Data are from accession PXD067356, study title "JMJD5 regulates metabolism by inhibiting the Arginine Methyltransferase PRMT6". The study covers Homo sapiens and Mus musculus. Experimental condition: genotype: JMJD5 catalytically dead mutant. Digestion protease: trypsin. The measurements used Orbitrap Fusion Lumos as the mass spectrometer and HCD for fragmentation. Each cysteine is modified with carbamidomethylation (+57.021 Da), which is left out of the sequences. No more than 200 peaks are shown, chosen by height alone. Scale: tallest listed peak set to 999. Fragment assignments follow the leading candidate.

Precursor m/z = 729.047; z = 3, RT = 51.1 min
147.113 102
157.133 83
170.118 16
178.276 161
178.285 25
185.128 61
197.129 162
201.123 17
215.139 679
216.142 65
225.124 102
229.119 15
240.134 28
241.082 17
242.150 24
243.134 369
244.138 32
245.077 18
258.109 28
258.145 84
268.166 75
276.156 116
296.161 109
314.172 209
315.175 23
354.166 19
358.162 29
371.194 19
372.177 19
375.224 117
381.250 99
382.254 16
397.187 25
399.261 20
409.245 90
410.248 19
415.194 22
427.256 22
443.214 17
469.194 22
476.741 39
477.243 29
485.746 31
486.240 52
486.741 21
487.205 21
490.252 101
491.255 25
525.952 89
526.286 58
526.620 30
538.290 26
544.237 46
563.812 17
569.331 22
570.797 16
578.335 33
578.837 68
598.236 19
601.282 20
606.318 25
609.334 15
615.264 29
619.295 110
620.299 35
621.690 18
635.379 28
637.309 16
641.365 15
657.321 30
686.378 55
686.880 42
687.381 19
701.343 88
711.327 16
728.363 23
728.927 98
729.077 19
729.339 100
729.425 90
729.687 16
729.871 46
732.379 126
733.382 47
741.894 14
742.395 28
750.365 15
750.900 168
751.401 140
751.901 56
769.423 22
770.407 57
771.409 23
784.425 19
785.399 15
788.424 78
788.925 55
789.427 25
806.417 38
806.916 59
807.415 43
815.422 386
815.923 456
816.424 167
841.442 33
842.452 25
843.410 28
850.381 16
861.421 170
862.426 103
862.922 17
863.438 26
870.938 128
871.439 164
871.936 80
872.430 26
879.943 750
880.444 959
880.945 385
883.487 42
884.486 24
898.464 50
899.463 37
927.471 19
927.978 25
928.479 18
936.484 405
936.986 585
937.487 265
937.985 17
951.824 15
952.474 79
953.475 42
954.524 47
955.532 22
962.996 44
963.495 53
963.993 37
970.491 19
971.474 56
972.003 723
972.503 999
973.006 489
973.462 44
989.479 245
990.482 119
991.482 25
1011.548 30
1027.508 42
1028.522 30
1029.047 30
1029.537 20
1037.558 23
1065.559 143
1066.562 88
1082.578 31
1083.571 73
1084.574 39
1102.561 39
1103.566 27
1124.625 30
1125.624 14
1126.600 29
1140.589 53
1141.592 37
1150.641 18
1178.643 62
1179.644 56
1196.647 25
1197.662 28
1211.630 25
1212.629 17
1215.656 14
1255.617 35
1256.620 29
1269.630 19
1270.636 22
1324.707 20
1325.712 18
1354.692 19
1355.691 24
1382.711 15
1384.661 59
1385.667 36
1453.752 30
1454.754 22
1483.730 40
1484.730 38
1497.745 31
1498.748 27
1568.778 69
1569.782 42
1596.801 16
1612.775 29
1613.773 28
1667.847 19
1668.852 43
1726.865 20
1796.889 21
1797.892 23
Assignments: 147.113 y1, 276.156 y2, 375.224 y3, 490.252 y4, 619.295 y5, 732.379 y6, 861.421 y7, 989.479 y8, 1102.561 y9, 1215.656 y10, 686.378 y11^2+, 750.900 y12^2+, 815.422 y13^2+, 879.943 y14^2+, 936.484 y15^2+, 972.003 y16^2+, 243.134 b2, 314.172 b3, 427.256 b4, 970.491 b8, 485.746 b8^2+, 1083.571 b9, 1196.647 b10, 1324.707 b11, 1453.752 b12, 258.145 y2-18, 601.282 y5-18, 843.410 y7-18, 971.474 y8-18, 486.240 y8-18^2+, 741.894 y12-18^2+, 806.417 y13-18^2+, 806.916 y13-17^2+, 870.938 y14-18^2+, 927.471 y15-18^2+, 927.978 y15-17^2+, 962.996 y16-18^2+, 225.124 b2-18, 296.161 b3-18, 409.245 b4-18, 538.290 b5-18, 952.474 b8-18, 476.741 b8-18^2+, 1065.559 b9-18, 1178.643 b10-18, 215.139 a2, 399.261 a4, 157.133 internal LA-28, 185.128 internal LA, 201.123 internal VE-28, 229.119 internal VE, 242.150 internal IQ, 245.077 internal ED, 258.109 internal QE, 354.166 internal LEE-18, 358.162 internal LED, 371.194 internal IQE, 372.177 internal LEE, 415.194 internal EER, 443.214 internal ALEE, 487.205 internal ELED, 544.237 internal EEER, 216.142 a2 isotope, 244.138 b2 isotope, 315.175 b3 isotope, 410.248 b4-18 isotope, 477.243 b8-18^2+ isotope, 486.741 y8-18^2+ isotope, 491.255 y4 isotope, 620.299 y5 isotope, 686.880 y11^2+ isotope, 687.381 y11^2+ 2nd isotope, 733.382 y6 isotope, 751.401 y12^2+ isotope, 751.901 y12^2+ 2nd isotope, 807.415 y13-17^2+ isotope, 815.923 y13^2+ isotope, 816.424 y13^2+ 2nd isotope, 862.426 y7 isotope, 871.439 y14-18^2+ isotope, 871.936 y14-18^2+ 2nd isotope, 872.430 y14-18^2+ 3rd isotope, 880.444 y14^2+ isotope, 880.945 y14^2+ 2nd isotope, 928.479 y15-17^2+ isotope, 936.986 y15^2+ isotope, 937.487 y15^2+ 2nd isotope, 937.985 y15^2+ 3rd isotope, 953.475 b8-18 isotope, 963.495 y16-18^2+ isotope, 963.993 y16-18^2+ 2nd isotope, 972.503 y16^2+ isotope, 973.006 y16^2+ 2nd isotope, 990.482 y8 isotope, 991.482 y8 2nd isotope, 1066.562 b9-18 isotope, 1084.574 b9 isotope, 1103.566 y9 isotope, 1179.644 b10-18 isotope, 1325.712 b11 isotope, 1454.754 b12 isotope
Possible peptides:
1. ELALEEERLIQELEDVEK	very strong
Chemical formula: C94H157N23O36
Calculated mass: 2184.1162 Da
Matched intensity: 78%
Bond coverage: 16 of 17
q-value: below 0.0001
Stretches of unproven order: E1-L2